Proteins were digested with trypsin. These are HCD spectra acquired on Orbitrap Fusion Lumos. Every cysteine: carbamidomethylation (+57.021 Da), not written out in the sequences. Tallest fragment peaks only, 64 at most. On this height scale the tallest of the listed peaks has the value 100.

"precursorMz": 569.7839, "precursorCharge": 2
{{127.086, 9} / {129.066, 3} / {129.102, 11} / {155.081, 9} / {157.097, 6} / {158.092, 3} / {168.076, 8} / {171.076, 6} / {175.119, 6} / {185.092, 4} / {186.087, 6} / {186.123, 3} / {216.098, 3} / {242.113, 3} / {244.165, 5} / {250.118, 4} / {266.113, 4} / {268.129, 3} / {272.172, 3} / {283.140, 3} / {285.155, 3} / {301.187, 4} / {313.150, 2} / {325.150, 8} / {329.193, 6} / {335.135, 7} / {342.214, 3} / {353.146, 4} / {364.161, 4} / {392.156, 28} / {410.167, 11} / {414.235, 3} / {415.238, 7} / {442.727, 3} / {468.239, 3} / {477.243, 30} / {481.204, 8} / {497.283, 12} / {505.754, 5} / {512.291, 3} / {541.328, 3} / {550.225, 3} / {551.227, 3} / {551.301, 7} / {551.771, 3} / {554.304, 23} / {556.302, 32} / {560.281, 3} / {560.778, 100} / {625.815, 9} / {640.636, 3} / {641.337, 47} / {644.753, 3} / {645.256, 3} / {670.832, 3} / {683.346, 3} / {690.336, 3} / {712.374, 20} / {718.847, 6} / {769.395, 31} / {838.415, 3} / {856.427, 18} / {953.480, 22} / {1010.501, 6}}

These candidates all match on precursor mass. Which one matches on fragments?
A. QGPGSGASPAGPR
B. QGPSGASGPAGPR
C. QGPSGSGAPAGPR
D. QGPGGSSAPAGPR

Best fit: B
A count of matched b and y ions gives 12 for A, 15 for B, 13 for C and 11 for D.

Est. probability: 99%
Explained peaks:
175.12	y1
272.17	y2
329.19	y3
497.28	y5
554.30	y6
641.34	y7
712.37	y8
769.40	y9
856.43	y10
953.48	y11
477.24	y11^2
1010.50	y12
505.75	y12^2
186.09	b2
283.14	b3
838.42	y10-18
468.24	y11-18^2
168.08	b2-18
266.11	b3-17
353.15	b4-17
410.17	b5-17
481.20	b6-17
158.09	a2
560.78	precursor-18^2
127.09	internal GP-28
129.07	internal GA
155.08	internal GP
157.10	internal PS-28
185.09	internal PS
216.10	internal SGA
242.11	internal GPS
313.15	internal PSGA